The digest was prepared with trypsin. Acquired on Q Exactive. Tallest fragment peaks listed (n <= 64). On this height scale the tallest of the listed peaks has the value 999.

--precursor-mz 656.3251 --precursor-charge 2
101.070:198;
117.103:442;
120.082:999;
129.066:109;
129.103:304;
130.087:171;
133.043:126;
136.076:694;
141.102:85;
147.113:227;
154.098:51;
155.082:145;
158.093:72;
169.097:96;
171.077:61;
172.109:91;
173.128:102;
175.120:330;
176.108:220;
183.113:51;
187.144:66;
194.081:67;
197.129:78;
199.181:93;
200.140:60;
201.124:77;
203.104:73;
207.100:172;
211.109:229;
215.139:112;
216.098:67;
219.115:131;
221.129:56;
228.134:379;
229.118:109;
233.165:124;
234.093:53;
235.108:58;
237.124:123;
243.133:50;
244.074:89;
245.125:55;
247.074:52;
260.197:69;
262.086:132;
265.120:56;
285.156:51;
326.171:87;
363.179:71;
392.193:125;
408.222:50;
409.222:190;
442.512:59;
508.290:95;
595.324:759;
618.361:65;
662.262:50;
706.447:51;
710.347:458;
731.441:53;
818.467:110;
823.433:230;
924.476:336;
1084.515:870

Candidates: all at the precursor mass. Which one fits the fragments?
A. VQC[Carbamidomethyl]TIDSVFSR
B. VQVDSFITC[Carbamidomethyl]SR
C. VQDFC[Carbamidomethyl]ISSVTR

Candidate A. For the b and y ions, the match counts are 9 for A, 4 for B and 3 for C.

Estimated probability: 99%
Interpreted peaks:
101.070 immonium Q
120.082 immonium F
133.043 immonium C(cam)
158.093 y(1)-NH3
175.120 y(1)
187.144 internal TI-CO
197.129 internal TI-H2O
200.140 a(2)
201.124 internal ID-CO
211.109 b(2)-NH3
215.139 internal TI
228.134 b(2)
229.118 internal ID
234.093 internal C[Carbamidomethyl]T-CO
235.108 internal FS
244.074 internal C[Carbamidomethyl]T-H2O
245.125 y(2)-NH3
262.086 internal C[Carbamidomethyl]T
392.193 y(3)-NH3
409.222 y(3)
508.290 y(4)
595.324 y(5)
710.347 y(6)
823.433 y(7)
924.476 y(8)
1084.515 y(9)